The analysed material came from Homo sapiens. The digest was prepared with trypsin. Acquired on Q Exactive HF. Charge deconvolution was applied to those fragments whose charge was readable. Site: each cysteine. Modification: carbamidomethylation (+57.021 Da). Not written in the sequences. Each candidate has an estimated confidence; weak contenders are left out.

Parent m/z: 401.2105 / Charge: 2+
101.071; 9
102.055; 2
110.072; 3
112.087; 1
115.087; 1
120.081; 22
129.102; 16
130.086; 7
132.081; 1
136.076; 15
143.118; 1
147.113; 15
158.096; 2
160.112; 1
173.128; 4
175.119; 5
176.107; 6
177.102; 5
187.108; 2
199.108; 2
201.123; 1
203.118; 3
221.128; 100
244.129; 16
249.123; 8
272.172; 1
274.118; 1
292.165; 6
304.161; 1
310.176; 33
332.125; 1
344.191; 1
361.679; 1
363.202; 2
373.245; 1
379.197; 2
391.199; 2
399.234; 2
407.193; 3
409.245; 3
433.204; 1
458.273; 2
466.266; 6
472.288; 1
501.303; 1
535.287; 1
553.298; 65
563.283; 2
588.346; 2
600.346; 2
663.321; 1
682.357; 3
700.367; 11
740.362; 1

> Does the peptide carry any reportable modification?
No modification to report.

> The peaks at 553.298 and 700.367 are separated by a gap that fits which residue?
The two peaks differ by 147.069; this matches phenylalanine (F), residue mass 147.068.

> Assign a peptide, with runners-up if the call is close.
TFSGVYK (prob. 99%)

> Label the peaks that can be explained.
120.08 (immonium F), 129.10 (y1-H2O), 130.09 (y1-NH3), 136.08 (immonium Y), 147.11 (y1), 221.13 (a2), 244.13 (SGV internal), 249.12 (b2), 292.17 (y2-H2O), 310.18 (y2), 391.20 (FSGV internal), 407.19 (SGVY internal), 409.25 (y3), 466.27 (y4), 535.29 (y5-H2O), 553.30 (y5), 682.36 (y6-H2O), 700.37 (y6)

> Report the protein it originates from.
Small ribosomal subunit protein eS7 (RPS7, P62081), residues 172 to 178.

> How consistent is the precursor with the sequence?
Calculated m/z: 401.2107; error: -0.5 ppm.

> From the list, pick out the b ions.
b2.